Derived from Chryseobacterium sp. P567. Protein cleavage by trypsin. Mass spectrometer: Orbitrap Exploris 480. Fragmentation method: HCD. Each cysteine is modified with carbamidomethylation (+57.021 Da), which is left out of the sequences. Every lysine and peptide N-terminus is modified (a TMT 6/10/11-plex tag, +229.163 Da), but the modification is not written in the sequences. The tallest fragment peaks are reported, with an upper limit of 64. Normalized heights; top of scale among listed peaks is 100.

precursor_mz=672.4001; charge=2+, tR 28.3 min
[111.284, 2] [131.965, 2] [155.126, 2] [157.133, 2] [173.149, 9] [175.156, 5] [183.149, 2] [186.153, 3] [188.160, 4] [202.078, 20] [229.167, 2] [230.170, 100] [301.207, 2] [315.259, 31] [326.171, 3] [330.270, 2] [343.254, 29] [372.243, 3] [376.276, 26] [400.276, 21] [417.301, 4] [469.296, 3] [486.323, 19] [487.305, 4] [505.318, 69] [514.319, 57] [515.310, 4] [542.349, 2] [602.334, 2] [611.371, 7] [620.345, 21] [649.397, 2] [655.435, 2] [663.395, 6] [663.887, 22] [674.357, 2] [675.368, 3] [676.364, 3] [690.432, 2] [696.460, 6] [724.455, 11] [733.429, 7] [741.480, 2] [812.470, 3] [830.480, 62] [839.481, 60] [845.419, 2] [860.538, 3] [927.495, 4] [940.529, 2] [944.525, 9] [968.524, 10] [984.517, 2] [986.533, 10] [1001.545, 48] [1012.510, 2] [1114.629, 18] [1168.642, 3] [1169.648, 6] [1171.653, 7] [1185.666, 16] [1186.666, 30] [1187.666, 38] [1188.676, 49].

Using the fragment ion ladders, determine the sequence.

For the precursor at m/z 672.4001 in charge state 2+, the neutral mass is 1342.786 Da.

Starting from water plus a proton (19.018), the y series reads from the C-terminus:
y1 376.276: +357.258 = K(+229.16)
y2 505.318: +129.042 = E
y3 620.345: +115.027 = D
y4 733.429: +113.084 = L/I
y5 830.480: +97.051 = P
y6 944.525: +114.045 = N
y7 1001.545: +57.020 = G
Whole peptide (MH+) minus the last y ion: 342.25 = L/I with the terminal +229.16

b ions read from the N-terminal end; the starting point is a proton (1.007):
b1 343.254: +342.247 = L/I with the terminal +229.16
b2 400.276: +57.022 = G
b3 514.319: +114.043 = N
b4 611.371: +97.052 = P
b5 724.455: +113.084 = L/I
b6 839.481: +115.026 = D
b7 968.524: +129.043 = E
Going from the last b ion to the whole peptide (MH+ minus water): 357.26 = K(+229.16)

The matching peptide is IGNPLDEK; 1342.786 Da is its calculated mass. These steps cannot tell L from I.

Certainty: 99%
Fragment ions: 376.276 (y1); 505.318 (y2); 620.345 (y3); 733.429 (y4); 830.480 (y5); 944.525 (y6); 1001.545 (y7); 343.254 (b1); 400.276 (b2); 514.319 (b3); 611.371 (b4); 724.455 (b5); 839.481 (b6); 968.524 (b7); 487.305 (y2-H2O); 602.334 (y3-H2O); 812.470 (y5-H2O); 927.495 (y6-NH3); 984.517 (y7-NH3); 315.259 (a1); 486.323 (a3); 696.460 (a5); 940.529 (a7); 663.395 (parent-H2O²⁺); 663.887 (parent-NH3²⁺); 326.171 (internal-PLD); 230.170 (tag ion)